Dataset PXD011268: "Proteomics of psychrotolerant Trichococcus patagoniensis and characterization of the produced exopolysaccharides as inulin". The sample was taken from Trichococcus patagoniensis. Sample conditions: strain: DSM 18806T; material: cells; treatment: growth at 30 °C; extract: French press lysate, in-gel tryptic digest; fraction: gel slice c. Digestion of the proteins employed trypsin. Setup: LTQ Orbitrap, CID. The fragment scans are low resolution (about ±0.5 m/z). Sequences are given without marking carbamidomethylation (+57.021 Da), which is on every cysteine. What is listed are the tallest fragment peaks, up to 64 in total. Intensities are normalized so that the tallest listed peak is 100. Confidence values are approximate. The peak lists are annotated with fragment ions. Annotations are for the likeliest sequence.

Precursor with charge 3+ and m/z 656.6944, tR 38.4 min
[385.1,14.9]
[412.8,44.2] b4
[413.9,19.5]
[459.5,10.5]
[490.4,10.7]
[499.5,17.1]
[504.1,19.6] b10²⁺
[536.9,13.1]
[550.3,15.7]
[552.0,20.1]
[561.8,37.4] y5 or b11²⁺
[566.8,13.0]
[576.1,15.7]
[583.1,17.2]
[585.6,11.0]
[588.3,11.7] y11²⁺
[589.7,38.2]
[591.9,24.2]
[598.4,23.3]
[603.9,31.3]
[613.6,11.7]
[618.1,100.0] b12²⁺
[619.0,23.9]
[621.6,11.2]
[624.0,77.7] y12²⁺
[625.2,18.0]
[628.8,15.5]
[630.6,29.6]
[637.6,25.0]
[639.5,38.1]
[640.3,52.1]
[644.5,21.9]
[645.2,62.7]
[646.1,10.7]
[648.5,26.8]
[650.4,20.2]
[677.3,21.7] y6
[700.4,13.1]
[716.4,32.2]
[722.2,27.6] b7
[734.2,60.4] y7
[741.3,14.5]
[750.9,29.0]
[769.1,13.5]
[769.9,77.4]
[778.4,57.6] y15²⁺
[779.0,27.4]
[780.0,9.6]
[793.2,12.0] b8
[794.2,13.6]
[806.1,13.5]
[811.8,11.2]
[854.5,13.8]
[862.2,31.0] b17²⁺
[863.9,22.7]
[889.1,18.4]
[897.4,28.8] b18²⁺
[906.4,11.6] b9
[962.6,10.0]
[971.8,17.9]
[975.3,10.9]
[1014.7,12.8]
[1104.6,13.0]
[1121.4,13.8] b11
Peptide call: ANNIPVIAITNIGDNTTAR
Confidence in the match: 0.90
Modifications: none
Formula: C83H142N26O29
Share of listed intensity explained: 35%
Stretches of unproven order: A1-I4, P5-I7, D14-T17